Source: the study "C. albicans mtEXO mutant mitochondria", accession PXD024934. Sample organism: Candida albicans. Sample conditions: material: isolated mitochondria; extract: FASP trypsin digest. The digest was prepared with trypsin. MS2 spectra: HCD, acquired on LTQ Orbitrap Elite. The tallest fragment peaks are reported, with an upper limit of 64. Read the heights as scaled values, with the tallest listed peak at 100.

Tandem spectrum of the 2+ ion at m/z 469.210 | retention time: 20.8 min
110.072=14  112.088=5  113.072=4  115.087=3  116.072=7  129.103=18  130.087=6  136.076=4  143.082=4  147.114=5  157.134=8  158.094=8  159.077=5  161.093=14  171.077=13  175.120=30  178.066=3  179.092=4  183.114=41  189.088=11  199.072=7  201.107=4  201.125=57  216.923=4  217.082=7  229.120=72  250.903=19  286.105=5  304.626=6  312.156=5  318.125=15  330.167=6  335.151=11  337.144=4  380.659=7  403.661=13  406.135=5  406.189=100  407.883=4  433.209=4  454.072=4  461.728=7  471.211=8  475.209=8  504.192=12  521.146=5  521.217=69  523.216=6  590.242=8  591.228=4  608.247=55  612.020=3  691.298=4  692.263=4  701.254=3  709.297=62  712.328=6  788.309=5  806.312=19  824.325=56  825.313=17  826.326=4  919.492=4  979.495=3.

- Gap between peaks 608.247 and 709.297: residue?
  Delta = 101.050; match: threonine (T) (residue mass 101.048).

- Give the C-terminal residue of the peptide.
  R (arginine).

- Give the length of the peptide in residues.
  A total of 8 residues.

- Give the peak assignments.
  175.120 (y1 +R) | 335.151 (y2 +C(cam)) | 406.189 (y3 +A) | 521.217 (y4 +N(deam)) | 608.247 (y5 +S) | 304.626 (y5++) | 709.297 (y6 +T) | 824.325 (y7 +D) | 229.120 (b2 +LD) | 330.167 (b3 +T) | 158.094 (y1-NH3) | 318.125 (y2-NH3) | 504.192 (y4-NH3) | 590.242 (y5-H2O) | 591.228 (y5-NH3) | 806.312 (y7-H2O) | 403.661 (y7-H2O++) | 312.156 (b3-H2O) | 201.125 (a2) | 161.093 (internal TS-CO) | 171.077 (internal TS-H2O) | 189.088 (internal TS) | 199.072 (internal DT-H2O) | 217.082 (internal DT) | 112.088 (imm. R-NH3)

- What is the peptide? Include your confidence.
  LDTSN(deam)AC(cam)R
ID confidence: confident
Other candidates: none found